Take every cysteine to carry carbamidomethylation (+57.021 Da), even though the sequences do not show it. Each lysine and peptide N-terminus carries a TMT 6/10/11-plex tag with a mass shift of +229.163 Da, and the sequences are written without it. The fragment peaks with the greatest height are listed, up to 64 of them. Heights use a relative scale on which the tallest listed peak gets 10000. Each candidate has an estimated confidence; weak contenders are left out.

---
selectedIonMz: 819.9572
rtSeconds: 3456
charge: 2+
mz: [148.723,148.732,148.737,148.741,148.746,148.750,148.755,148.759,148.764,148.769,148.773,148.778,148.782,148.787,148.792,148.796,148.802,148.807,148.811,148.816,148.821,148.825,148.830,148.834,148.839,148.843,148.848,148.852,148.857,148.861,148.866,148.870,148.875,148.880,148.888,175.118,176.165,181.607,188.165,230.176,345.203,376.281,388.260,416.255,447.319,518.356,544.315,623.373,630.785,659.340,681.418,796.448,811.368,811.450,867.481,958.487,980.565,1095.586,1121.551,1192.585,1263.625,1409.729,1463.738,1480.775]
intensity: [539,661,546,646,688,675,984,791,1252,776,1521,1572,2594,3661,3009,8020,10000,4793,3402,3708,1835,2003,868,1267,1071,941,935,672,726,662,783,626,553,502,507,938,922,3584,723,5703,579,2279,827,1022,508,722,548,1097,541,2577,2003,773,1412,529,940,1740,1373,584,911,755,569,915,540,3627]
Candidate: WQDLADYAAK (prob. 99%)
PTMs: only the fixed ones
Formula: C70[13C]8H117N15[15N]2O21
Bond coverage: 9 of 9
Neutral mass: 1637.900 Da
Specificity: one end was not made by the enzyme
Explained peaks: y1 = 376.281 | a1 = 388.260 | b1 = 416.255 | y2 = 447.319 | y3 = 518.356 | b2 = 544.315 | b3 = 659.340 | y4 = 681.418 | y5 = 796.448 | p-NH3++ = 811.450 | y6 = 867.481 | b6 = 958.487 | y7 = 980.565 | y8 = 1095.586 | b7 = 1121.551 | b8 = 1192.585 | b9 = 1263.625

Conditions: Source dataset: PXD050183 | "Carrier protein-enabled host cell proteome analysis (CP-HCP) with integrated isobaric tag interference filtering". The biological material was derived from Escherichia coli. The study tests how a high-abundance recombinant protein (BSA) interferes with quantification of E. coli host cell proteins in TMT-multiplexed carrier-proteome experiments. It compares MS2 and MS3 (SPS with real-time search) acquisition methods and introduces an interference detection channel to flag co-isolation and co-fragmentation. Sample details: strain: DH5-alpha; material: cell lysate digest; medium: LB broth. Digestion protease: trypsin. Instrument used: Orbitrap Fusion. Fragmentation used: HCD.